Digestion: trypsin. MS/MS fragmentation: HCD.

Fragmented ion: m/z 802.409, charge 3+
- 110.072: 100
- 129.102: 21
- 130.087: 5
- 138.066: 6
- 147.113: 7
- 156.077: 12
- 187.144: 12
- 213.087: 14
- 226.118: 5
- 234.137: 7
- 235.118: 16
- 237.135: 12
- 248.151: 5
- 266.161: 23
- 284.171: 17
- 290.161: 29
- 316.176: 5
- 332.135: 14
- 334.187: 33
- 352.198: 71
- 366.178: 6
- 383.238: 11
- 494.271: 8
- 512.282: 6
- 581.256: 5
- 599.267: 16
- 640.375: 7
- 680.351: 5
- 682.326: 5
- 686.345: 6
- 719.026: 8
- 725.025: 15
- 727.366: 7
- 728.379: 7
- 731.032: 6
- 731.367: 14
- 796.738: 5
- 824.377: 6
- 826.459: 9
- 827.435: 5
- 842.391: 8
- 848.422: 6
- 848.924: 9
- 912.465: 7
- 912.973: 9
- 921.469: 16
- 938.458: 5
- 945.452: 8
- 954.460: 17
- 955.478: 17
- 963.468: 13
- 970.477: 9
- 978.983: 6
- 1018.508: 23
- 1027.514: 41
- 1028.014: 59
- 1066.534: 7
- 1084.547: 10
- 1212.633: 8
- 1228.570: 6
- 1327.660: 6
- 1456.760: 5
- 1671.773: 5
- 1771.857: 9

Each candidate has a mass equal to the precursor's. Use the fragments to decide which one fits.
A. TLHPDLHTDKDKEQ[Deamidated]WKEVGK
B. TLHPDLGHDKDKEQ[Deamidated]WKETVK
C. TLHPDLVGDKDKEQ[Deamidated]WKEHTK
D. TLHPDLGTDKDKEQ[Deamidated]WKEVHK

Option: D; peptide: TLHPDLGTDKDKEQ[Deamidated]WKEVHK.

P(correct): 0.99
Fragment assignments: y1 (147.11) | y2 (284.17) | y3 (383.24) | y4 (512.28) | y5 (640.38) | y6 (826.46) | y8 (1084.55) | y9 (1212.63) | y10 (1327.66) | y11++ (728.38) | y15++ (921.47) | y16++ (978.98) | y17++ (1027.51) | y18+++ (731.03) | b3 (352.20) | y1-H2O (129.10) | y1-NH3 (130.09) | y2-H2O (266.16) | y4-H2O (494.27) | y7-NH3 (938.46) | y8-H2O (1066.53) | y15-H2O++ (912.47) | y16-NH3++ (970.48) | y17-H2O++ (1018.51) | b3-H2O (334.19) | a2 (187.14) | parent-NH3+++ (796.74) | internal PD (213.09) | internal HP (235.12) | internal VH (237.14) | internal EVH (366.18) | internal PDLGTD (599.27) | H immonium (110.07) | y18+++ 13C (731.37) | y15-H2O++ 13C (912.97) | y17++ 13C (1028.01)